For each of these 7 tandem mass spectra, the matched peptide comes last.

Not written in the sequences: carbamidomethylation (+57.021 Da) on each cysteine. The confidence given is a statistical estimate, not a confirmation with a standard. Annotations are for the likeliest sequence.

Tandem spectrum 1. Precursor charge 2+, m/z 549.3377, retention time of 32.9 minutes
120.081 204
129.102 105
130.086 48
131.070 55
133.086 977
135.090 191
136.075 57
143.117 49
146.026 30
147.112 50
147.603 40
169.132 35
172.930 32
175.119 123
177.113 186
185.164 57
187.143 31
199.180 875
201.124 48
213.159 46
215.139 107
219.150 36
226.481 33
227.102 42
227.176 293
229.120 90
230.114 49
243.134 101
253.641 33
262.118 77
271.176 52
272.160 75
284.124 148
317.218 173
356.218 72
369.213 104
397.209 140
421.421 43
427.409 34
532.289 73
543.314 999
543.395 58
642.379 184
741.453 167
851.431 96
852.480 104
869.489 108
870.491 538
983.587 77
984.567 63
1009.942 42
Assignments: 147.112 = y(1) +K, 317.218 = y(3) +GL, 543.314 = y(5) +PE, 272.160 = y(5)++, 642.379 = y(6) +V, 741.453 = y(7) +V, 870.491 = y(8) +E, 983.587 = y(9) +I, 227.176 = b(2) +II, 356.218 = b(3) +E, 129.102 = y(1)-H2O, 130.086 = y(1)-NH3, 852.480 = y(8)-H2O, 199.180 = a(2), 201.124 = int(EV-CO), 215.139 = int(IE-CO), 227.102 = int(PE), 229.120 = int(EV), 243.134 = int(IE), 284.124 = int(PEG), 397.209 = int(PEGL)
Candidates:
  IIEVVPEGLK via the M+1 peak: 0.99
Formula: C51H89N11O15
Matched intensity: 60%
Cleavages seen: 7 of 9
Neutral mass: 1096.661 Da (M+1 peak)

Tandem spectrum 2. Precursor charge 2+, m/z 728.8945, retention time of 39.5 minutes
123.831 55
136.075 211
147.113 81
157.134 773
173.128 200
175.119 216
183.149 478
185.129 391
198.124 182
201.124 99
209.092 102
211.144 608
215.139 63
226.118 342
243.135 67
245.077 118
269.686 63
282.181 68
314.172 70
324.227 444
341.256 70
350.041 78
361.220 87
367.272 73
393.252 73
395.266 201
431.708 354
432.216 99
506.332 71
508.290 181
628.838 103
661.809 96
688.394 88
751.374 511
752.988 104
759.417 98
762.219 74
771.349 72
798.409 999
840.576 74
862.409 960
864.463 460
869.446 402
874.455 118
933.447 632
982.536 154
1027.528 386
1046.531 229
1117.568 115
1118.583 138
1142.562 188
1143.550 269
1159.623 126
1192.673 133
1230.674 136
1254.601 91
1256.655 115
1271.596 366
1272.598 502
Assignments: 175.119 = y(1) +R, 862.409 = y(8), 431.708 = y(8)++, 933.447 = y(9) +A, 1046.531 = y(10) +L, 1159.623 = y(11) +L, 628.838 = y(12)++ +P, 201.124 = b(2) +SL, 798.409 = y(8)-CH4SO, 869.446 = y(9)-CH4SO, 982.536 = y(10)-CH4SO, 1192.673 = y(12)-CH4SO, 393.252 = b(4)-H2O, 506.332 = b(5)-H2O, 173.128 = a(2), 282.181 = int(LAP), 324.227 = int(LPL), 395.266 = int(PLLA)
Candidates:
  SLPLLAPM[Oxidation]SEVAGR: 0.85
  something else: 0.15
Formula: C63H109N17O20S
Matched intensity: 40%
Cleavages seen: 6 of 13
Neutral mass: 1455.774 Da

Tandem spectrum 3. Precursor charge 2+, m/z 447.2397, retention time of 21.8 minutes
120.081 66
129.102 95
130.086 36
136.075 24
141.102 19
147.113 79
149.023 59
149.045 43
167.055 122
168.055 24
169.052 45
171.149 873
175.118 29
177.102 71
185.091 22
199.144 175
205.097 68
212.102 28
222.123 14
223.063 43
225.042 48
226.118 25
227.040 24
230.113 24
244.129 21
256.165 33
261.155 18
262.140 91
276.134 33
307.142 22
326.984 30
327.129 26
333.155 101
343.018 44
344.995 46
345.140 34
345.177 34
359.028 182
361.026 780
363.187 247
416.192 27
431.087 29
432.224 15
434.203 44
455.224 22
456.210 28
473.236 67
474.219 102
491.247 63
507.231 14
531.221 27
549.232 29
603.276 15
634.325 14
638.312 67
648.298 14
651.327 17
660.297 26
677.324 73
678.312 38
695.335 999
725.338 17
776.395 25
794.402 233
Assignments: 147.113 = y(1) +K, 262.140 = y(2) +D, 363.187 = y(3) +T, 491.247 = y(4) +Q, 638.312 = y(5) +F, 695.335 = y(6) +G, 794.402 = y(7) +V, 199.144 = b(2) +VV, 256.165 = b(3) +G, 129.102 = y(1)-H2O, 130.086 = y(1)-NH3, 244.129 = y(2)-H2O, 345.177 = y(3)-H2O, 473.236 = y(4)-H2O, 474.219 = y(4)-NH3, 677.324 = y(6)-H2O, 678.312 = y(6)-NH3, 776.395 = y(7)-H2O, 171.149 = a(2), 177.102 = int(GF-CO), 205.097 = int(GF), 212.102 = int(QT-H2O), 230.113 = int(QT), 276.134 = int(FQ), 327.129 = int(QTD-H2O), 333.155 = int(GFQ), 345.140 = int(QTD), 432.224 = int(VGFQ), 434.203 = int(GFQT), 120.081 = Imm-F
Candidates:
  VVGFQTDK: 0.99
Formula: C40H64N10O13
Matched intensity: 67%
Cleavages seen: 7 of 7
Neutral mass: 892.465 Da

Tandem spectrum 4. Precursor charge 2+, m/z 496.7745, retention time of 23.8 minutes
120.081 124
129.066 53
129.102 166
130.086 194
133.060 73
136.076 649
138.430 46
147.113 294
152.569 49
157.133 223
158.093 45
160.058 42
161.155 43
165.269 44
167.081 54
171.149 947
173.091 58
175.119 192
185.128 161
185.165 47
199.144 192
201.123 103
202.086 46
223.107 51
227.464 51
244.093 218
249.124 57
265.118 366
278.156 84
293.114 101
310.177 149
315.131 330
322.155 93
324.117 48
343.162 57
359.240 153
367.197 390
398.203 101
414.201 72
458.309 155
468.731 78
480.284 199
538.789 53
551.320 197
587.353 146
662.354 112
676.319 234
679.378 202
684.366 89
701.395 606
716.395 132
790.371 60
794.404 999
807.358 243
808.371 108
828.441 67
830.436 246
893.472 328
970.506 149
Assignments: 147.113 = y(1) +K, 310.177 = y(2) +Y, 367.197 = y(3) +G, 480.284 = y(4) +L, 551.320 = y(5) +A, 679.378 = y(6) +Q, 794.404 = y(7) +D, 893.472 = y(8) +V, 199.144 = b(2) +VV, 129.102 = y(1)-H2O, 130.086 = y(1)-NH3, 662.354 = y(6)-NH3, 171.149 = a(2), 157.133 = int(AL-CO), 185.128 = int(AL), 244.093 = int(DQ), 315.131 = int(DQA), 343.162 = int(VDQ), 414.201 = int(VDQA), 136.076 = Imm-Y
Candidates:
  VVDQALGYK: 0.99
Formula: C45H73N11O14
Matched intensity: 58%
Cleavages seen: 8 of 8
Neutral mass: 991.534 Da

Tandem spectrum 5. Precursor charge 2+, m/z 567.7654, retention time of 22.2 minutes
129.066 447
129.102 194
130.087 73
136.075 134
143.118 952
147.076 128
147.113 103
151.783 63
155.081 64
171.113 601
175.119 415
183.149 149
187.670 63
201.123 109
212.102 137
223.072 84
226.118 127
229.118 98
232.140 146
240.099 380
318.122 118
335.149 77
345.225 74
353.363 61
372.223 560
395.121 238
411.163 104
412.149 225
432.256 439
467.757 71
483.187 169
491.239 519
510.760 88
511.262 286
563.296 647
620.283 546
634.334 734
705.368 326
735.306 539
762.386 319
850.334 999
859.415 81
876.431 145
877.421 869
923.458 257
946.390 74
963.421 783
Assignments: 175.119 = y(1) +R, 335.149 = y(2) +C, 491.239 = y(4) +GV, 620.283 = y(5) +E, 735.306 = y(6) +D, 850.334 = y(7) +D, 963.421 = y(8) +I, 171.113 = b(2) +AV, 318.122 = y(2)-NH3, 946.390 = y(8)-NH3, 143.118 = a(2), 201.123 = int(ID-CO), 229.118 = int(ID)
Candidates:
  AVIDDEGVCR via the M+1 peak: 0.99
Formula: C45H76N14O18S
Matched intensity: 42%
Cleavages seen: 7 of 9
Neutral mass: 1133.516 Da (M+1 peak)

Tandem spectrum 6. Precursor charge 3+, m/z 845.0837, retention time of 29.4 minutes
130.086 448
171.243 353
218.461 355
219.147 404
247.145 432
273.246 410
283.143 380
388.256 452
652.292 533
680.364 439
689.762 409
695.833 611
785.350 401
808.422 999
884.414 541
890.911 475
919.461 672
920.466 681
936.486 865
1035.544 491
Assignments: 388.256 = y(3) +LQK, 680.364 = y(5) +EY, 808.422 = y(7) +GA, 936.486 = y(8) +Q, 1035.544 = y(9) +V, 785.350 = b(8), 884.414 = b(9) +V, 130.086 = y(1)-NH3, 919.461 = y(8)-NH3, 283.143 = b(3)-H2O, 920.466 = y(8)-NH3 isotope
Candidates:
  DGKPNASDVGLNNSGAVQGAEYLQK via the M+1 peak: 0.90
Formula: C106H170N32O40
Matched intensity: 62%
Cleavages seen: 7 of 24
Neutral mass: 2532.229 Da (M+1 peak)

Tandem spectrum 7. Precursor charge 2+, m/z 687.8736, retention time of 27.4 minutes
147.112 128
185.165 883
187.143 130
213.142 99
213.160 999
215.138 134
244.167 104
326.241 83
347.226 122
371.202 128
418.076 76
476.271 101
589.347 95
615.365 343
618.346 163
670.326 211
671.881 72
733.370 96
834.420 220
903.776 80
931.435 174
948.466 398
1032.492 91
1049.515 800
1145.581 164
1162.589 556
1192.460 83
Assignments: 147.112 = y(1) +K, 347.226 = y(3) +SI, 476.271 = y(4) +E, 618.346 = y(6) +AA, 733.370 = y(7) +D, 834.420 = y(8) +T, 948.466 = y(9) +N, 1049.515 = y(10) +T, 1162.589 = y(11) +I, 213.160 = b(2) +IV, 326.241 = b(3) +I, 931.435 = y(9)-NH3, 1032.492 = y(10)-NH3, 1145.581 = y(11)-NH3, 185.165 = a(2), 187.143 = int(IT-CO), 215.138 = int(IT)
Candidates:
  IVITNTDAAESIK: 0.90
Formula: C59H103N15O22
Matched intensity: 80%
Cleavages seen: 9 of 12
Neutral mass: 1373.733 Da

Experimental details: Cleavage enzyme: trypsin. Measured on Q Exactive HF (HCD).